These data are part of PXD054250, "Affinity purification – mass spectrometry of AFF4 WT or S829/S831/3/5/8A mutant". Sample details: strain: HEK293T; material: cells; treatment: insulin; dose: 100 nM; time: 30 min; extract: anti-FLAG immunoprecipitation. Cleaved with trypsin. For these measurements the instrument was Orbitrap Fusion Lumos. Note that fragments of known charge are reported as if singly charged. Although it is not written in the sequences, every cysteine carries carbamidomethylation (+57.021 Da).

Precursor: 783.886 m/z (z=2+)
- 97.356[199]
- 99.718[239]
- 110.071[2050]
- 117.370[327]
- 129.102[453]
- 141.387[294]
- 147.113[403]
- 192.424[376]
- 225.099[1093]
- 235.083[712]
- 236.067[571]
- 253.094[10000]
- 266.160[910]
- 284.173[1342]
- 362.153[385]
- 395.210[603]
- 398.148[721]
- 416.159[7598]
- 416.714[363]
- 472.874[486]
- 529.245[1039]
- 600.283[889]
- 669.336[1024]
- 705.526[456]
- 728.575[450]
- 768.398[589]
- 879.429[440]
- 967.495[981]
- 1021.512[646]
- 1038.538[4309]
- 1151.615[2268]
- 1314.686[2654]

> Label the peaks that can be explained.
  110.071 Imm-H
  129.102 y1-H2O
  147.113 y1
  225.099 a2
  235.083 b2-H2O
  253.094 b2
  284.173 y2
  395.210 y3-NH3
  398.148 b3-H2O
  416.159 b3
  529.245 b4
  600.283 b5
  669.336 y5
  768.398 y6
  879.429 y7-NH3
  967.495 y8
  1021.512 y9-NH3
  1038.538 y9
  1151.615 y10
  1314.686 y11

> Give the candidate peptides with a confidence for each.
DHYIAAQVEQQHK (prob. 99%)

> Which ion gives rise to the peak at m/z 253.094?
The annotation at m/z 253.094 is b2, which stands for the first 2 residues (DH), charge 1+.

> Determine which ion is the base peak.
The ion observed at m/z 253.094 is b2. It represents the first 2 residues (DH), charge 1+.

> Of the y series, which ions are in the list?
y1, y2, y5, y6, y8, y9, y10 and y11.